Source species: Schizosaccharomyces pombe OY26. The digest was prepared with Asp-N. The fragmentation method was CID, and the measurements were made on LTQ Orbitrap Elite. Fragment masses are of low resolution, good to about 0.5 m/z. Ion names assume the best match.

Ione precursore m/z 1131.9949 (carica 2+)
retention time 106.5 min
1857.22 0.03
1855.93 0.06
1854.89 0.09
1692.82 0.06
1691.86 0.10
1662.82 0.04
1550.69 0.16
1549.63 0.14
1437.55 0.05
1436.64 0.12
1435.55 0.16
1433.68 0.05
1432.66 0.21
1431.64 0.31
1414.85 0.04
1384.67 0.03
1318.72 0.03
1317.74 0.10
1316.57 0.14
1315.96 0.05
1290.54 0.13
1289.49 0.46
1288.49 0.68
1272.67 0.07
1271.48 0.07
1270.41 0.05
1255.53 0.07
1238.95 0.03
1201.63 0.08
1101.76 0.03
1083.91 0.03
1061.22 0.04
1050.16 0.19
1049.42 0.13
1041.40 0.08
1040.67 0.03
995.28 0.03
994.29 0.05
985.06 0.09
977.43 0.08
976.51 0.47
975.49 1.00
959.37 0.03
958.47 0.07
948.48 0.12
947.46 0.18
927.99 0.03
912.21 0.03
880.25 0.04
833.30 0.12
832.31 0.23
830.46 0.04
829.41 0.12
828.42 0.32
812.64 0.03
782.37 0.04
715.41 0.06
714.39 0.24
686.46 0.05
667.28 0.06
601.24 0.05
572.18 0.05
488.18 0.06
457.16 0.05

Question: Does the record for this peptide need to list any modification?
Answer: Nope.

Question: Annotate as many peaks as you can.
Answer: [(572.18, "y4"), (832.31, "y6"), (1288.49, "y10"), (1435.55, "y11"), (1549.63, "y12"), (1662.82, "y13"), (488.18, "b4"), (601.24, "b5"), (714.39, "b6"), (828.42, "b7"), (975.49, "b8"), (1201.63, "b10"), (1316.57, "b11"), (1431.64, "b12"), (1691.86, "b14"), (1854.89, "b15"), (927.99, "b15++"), (985.06, "b16++"), (1049.42, "b17++"), (1270.41, "y10-H2O"), (1271.48, "y10-NH3"), (958.47, "b8-NH3"), (686.46, "a6"), (947.46, "y7 or a8"), (715.41, "b6 iso1"), (829.41, "b7 iso1"), (833.30, "y6 iso1"), (959.37, "b8-NH3 iso1"), (976.51, "b8 iso1"), (1272.67, "y10-NH3 iso1"), (1289.49, "y10 iso1"), (1317.74, "b11 iso1"), (1432.66, "b12 iso1"), (1436.64, "y11 iso1"), (1550.69, "y12 iso1"), (1692.82, "b14 iso1"), (1855.93, "b15 iso1")]

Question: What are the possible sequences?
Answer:
1. DSERIINFPEDDPYYNEF	high